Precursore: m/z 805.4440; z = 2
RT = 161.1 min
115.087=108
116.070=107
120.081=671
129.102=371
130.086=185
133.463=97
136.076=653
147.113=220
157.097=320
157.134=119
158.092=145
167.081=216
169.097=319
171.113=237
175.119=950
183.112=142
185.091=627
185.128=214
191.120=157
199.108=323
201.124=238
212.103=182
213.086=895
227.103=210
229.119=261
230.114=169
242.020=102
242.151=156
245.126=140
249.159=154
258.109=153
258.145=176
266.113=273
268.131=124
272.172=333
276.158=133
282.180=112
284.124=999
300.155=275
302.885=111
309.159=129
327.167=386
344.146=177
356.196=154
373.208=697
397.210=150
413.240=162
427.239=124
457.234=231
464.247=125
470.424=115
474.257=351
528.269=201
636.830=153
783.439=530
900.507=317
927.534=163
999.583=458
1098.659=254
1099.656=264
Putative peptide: DPALDLDLALVTPEK
Match confidence: 0.99
Modifications: none; Theoretical neutral mass: 1608.8611 Da; Precursor error: +7.7 ppm; Share of listed intensity explained: 40%; Bonds covered: 8 of 14; From protein: Calpain catalytic domain-containing protein (CHLRE_10g448850v5, A0A2K3DB06); Location: 663-677; Taxon: Chlamydomonas reinhardtii; Precursor neutral mass: 1608.873 Da; Residues the ladder does not order: D1-P2, L6-V11
Peak labels:
y1-H2O	129.102
y1-NH3	130.086
y1	147.113
a2	185.091
b2	213.086
y2-H2O	258.145
b3-H2O	266.113
y2	276.158
int(PAL)	282.180
b3	284.124
int(ALD)	300.155
int(DLD)	344.146
y3	373.208
b4	397.210
int(ALDL)	413.240
y4-NH3	457.234
y4	474.257
y10	1098.659
y10 13C	1099.656

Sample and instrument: The sample comes from Chlamydomonas reinhardtii. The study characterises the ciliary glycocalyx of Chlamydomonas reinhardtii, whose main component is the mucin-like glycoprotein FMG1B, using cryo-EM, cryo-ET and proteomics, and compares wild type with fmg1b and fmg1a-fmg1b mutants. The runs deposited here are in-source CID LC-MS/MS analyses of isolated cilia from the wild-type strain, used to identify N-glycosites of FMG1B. The sample: strain: M32; genotype: wild type; material: isolated cilia. Proteins were subjected to digestion with trypsin. The mass spectrometer used was Q Exactive HF, with HCD as the fragmentation method.